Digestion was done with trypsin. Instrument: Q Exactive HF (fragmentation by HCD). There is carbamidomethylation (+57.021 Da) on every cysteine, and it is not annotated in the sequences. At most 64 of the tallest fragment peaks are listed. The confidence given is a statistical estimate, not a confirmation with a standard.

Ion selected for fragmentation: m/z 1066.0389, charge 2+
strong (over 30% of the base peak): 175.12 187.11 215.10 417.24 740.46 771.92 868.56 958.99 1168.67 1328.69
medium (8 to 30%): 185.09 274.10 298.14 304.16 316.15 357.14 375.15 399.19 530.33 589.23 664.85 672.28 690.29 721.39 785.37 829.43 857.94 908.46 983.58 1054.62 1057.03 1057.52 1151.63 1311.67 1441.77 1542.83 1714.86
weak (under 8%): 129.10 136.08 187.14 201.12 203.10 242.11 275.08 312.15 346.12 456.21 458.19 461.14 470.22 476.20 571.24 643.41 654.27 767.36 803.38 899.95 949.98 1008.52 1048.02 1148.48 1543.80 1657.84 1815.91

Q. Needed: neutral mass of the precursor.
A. 2130.063 Da, which is the difference m/z − 1.00728 multiplied by 2.

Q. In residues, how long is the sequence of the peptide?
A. 19 residues in total.

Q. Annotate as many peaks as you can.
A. 175.12: y1 +R; 304.16: y2 +E; 417.24: y3 +L; 530.33: y4 +I; 643.41: y5 +I; 740.46: y6 +P; 868.56: y7 +K; 983.58: y8 +D; 1054.62: y9 +A; 1168.67: y10 +N; 1328.69: y11 +C; 664.85: y11++; 1441.77: y12 +L; 721.39: y12++; 1542.83: y13 +T; 771.92: y13++; 1657.84: y14 +D; 829.43: y14++; 857.94: y15++ +G; 1815.91: y16 +T; 908.46: y16++; 958.99: y17++ +T; 1008.52: y18++ +V; 215.10: b2 +DV; 316.15: b3 +T; 690.29: b7; 803.38: b8 +L; 1148.48: b11 +CNA; 1151.63: y10-NH3; 1311.67: y11-NH3; 899.95: y16-NH3++; 949.98: y17-H2O++; 298.14: b3-H2O; 399.19: b4-H2O; 456.21: b5-H2O; 672.28: b7-H2O; 785.37: b8-H2O; 187.11: a2; 1057.03: precursor-H2O++; 1057.52: precursor-NH3++; 185.09: TT-H2O internal; 201.12: VT internal; 203.10: TT internal; 274.10: TGD internal; 275.08: CN internal; 346.12: CNA internal; 375.15: TTGD internal; 461.14: CNAD internal

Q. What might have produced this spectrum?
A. DVTTGDTLCNADKPIILER, 0.99

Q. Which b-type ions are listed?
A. b2, b3, b7, b8 and b11.

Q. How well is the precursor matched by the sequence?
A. A theoretical m/z of 1066.0386 puts the error at +0.3 ppm.

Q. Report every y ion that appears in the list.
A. y1, y2, y3, y4, y5, y6, y7, y8, y9, y10, y11, y12, y13, y14, y15, y16, y17 and y18.